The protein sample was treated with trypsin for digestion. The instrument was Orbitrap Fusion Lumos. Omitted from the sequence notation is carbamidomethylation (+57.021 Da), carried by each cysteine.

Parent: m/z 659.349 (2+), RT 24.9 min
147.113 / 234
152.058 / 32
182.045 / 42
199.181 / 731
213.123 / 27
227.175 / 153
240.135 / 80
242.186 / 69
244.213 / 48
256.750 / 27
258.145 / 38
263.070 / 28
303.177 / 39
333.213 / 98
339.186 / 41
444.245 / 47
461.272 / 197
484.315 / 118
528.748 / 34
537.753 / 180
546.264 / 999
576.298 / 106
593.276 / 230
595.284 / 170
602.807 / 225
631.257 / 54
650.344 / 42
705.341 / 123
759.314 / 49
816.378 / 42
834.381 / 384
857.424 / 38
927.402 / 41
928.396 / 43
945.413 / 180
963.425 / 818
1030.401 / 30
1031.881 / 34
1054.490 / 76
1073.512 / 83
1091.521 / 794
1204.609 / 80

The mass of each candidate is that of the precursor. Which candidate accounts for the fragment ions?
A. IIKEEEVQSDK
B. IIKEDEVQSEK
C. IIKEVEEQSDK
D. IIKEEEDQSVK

Option D, IIKEEEDQSVK. Number of matched b and y ions: 11 for A, 9 for B, 9 for C and 14 for D.

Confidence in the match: 99%
Annotated peaks: 546.264 [y9++] | 963.425 [y8+] | 1091.521 [y9+] | 199.181 [a2+] | 834.381 [y7+] | 147.113 [y1+] | 602.807 [y10++] | 461.272 [y4+] | 945.413 [y8-H2O+] | 537.753 [y9-NH3++] | 227.175 [b2+] | 705.341 [y6+] | 484.315 [b4+] | 576.298 [y5+] | 333.213 [y3+] | 1073.512 [y9-H2O+] | 1204.609 [y10+] | 240.135 [internal-KE-H2O] | 242.186 [internal-IK] | 444.245 [y4-NH3+] | 650.344 [parent-H2O++] | 816.378 [y7-H2O+] | 258.145 [internal-KE] | 857.424 [b7+]